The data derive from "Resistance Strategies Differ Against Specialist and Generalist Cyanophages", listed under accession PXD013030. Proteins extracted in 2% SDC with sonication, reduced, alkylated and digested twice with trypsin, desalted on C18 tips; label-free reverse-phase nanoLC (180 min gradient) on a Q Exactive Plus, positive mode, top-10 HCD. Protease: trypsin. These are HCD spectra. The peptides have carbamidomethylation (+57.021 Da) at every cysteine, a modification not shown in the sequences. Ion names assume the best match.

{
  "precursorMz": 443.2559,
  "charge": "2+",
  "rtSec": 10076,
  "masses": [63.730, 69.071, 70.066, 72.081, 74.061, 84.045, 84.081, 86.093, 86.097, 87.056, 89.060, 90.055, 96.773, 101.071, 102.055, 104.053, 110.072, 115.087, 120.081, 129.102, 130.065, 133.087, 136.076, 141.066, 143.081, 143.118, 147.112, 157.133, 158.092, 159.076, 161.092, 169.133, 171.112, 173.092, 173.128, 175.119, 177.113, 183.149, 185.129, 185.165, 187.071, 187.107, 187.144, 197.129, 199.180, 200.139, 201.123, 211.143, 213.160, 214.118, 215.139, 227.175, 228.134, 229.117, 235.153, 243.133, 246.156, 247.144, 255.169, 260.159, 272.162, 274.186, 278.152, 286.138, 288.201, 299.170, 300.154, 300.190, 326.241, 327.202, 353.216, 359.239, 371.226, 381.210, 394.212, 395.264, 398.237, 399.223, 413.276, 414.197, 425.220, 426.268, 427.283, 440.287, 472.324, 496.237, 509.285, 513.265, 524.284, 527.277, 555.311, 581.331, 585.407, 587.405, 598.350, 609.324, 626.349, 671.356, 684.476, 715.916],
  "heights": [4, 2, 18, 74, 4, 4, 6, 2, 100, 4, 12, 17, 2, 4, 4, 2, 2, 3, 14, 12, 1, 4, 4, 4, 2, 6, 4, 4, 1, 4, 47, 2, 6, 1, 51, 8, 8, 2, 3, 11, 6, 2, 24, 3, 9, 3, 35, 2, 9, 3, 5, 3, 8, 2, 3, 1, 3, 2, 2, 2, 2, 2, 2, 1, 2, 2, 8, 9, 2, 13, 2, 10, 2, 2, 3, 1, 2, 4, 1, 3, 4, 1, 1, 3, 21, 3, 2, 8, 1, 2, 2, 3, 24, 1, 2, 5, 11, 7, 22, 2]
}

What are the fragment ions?
y1: 90.055
y2: 161.092
y3: 260.159
b2: 187.071
b3: 300.154
b4: 399.223
b5: 513.265
b6: 626.349
y2-H2O: 143.081
b4-H2O: 381.210
b5-NH3: 496.237
b6-NH3: 609.324
a2: 159.076
a3: 272.162
a4: 371.226
a6: 598.350
int(LVN): 327.202
int(NLVA): 398.237
int(VNLV): 426.268
int(LVNL): 440.287
immonium V: 72.081
immonium L/I: 86.097
immonium N: 87.056

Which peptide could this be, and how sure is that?
ADLVNLVAA
Match probability: 99%
Alternative assignments: none

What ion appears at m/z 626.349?
The signal at m/z 626.349 is annotated b6: the first 6 residues (ADLVNL), charge 1+.

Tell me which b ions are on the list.
b2, b3, b4, b5 and b6.

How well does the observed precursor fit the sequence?
m/z (calc) = 443.2556; error = +0.6 ppm.

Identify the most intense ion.
Peak at m/z 86.097, assigned immonium L/I: the immonium ion of leucine or isoleucine.